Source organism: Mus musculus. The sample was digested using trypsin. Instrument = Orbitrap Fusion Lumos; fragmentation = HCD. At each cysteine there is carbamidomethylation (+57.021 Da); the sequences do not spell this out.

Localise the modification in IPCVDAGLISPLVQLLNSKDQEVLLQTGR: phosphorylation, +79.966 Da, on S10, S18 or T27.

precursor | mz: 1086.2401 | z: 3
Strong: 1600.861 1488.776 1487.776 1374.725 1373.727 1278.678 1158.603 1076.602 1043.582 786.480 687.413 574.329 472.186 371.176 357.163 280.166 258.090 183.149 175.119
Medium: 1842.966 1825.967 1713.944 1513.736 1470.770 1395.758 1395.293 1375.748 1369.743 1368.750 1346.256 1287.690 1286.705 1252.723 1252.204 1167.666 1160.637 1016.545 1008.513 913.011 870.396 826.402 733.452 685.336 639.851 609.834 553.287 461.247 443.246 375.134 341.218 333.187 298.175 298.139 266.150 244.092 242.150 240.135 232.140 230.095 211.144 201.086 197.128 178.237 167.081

Judged by y12 at 1373.727, y13 at 1487.776 and y14 at 1600.861, the fit is to S10 and not to S18. Localization to S10 is in line with y9 at 1043.582, y10 at 1158.603 and y13 at 1487.776; localization to T27 is not. S10 is the site: IPCVDAGLIS(ph)PLVQLLNSKDQEVLLQTGR.

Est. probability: 0.99
Peak identities:
* 175.119 = y1
* 232.140 = y2
* 333.187 = y3
* 461.247 = y4
* 574.329 = y5
* 687.413 = y6
* 786.480 = y7
* 1043.582 = y9
* 1158.603 = y10
* 1286.705 = y11
* 1373.727 = y12
* 1487.776 = y13
* 1600.861 = y14
* 1713.944 = y15
* 211.144 = b2
* 371.176 = b3
* 1252.204 = y23-H3PO4^2
* 1008.513 = b10-H3PO4
* 183.149 = a2
* 230.095 = internal-PC-CO
* 242.150 = internal-QL
* 244.092 = internal-DQ
* 258.090 = internal-PC
* 341.218 = internal-LVQ
* 375.134 = internal-CVD
* 472.186 = internal-PCVD
* 1374.725 = y12 iso1
* 1488.776 = y13 iso1